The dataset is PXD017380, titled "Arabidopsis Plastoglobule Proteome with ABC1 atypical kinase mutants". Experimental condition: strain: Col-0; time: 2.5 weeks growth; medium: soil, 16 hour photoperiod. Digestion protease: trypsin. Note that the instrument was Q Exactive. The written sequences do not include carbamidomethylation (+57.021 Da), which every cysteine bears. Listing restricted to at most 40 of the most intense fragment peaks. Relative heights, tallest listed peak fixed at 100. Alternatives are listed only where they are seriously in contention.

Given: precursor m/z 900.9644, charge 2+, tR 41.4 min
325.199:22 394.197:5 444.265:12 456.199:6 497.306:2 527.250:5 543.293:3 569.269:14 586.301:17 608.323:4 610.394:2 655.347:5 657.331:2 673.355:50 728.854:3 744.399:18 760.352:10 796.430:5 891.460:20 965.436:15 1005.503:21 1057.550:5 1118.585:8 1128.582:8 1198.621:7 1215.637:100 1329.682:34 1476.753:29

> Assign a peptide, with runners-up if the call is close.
{"PGGIFNPLNFAPTQEAK": "fairly high, 90%"}

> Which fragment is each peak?
673.355 y6; 744.399 y7; 891.460 y8; 1005.503 y9; 1118.585 y10; 1215.637 y11; 608.323 y11++; 1329.682 y12; 1476.753 y13; 586.301 b6; 796.430 b8; 1057.550 b10; 1128.582 b11; 655.347 y6-H2O; 1198.621 y11-NH3; 569.269 b6-NH3; 527.250 internal-PTQEA; 543.293 internal-PLNFA

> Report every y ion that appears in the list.
y6, y7, y8, y9, y10, y11, y12 and y13.

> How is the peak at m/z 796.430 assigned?
m/z 796.430 represents b8, namely the first 8 residues (PGGIFNPL), charge 1+.

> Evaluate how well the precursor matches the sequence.
The m/z calculates to 900.9676, so the error is -3.5 ppm.